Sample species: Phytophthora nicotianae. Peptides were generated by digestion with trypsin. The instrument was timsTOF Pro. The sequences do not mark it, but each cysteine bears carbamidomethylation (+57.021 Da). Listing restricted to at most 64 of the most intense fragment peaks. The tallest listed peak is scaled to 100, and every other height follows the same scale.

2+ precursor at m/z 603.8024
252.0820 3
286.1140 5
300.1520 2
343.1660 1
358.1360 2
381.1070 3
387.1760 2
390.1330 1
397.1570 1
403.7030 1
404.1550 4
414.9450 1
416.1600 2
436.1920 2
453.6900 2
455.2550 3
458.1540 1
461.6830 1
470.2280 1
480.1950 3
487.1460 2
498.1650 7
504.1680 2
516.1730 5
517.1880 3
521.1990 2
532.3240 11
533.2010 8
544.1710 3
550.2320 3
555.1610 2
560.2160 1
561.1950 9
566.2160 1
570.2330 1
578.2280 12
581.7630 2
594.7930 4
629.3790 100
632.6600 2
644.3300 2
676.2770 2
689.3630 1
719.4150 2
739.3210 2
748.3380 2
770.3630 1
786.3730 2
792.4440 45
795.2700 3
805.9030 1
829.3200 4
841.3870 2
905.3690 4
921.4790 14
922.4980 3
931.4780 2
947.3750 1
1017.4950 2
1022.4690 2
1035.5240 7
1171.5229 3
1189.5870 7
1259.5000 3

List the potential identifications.
  GNNEYPPFIR, almost certain, 99%

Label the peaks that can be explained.
y4	532.3240
y5	629.3790
y6	792.4440
y7	921.4790
y8	1035.5240
b3	286.1140
b5	578.2280
y8-H2O	1017.4950
b5-H2O	560.2160
b5-NH3	561.1950
precursor-H2O²⁺	594.7930
int NNE	358.1360
int NNEY	521.1990

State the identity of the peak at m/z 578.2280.
It is b5 at m/z 578.2280: the first 5 residues (GNNEY), charge 1+.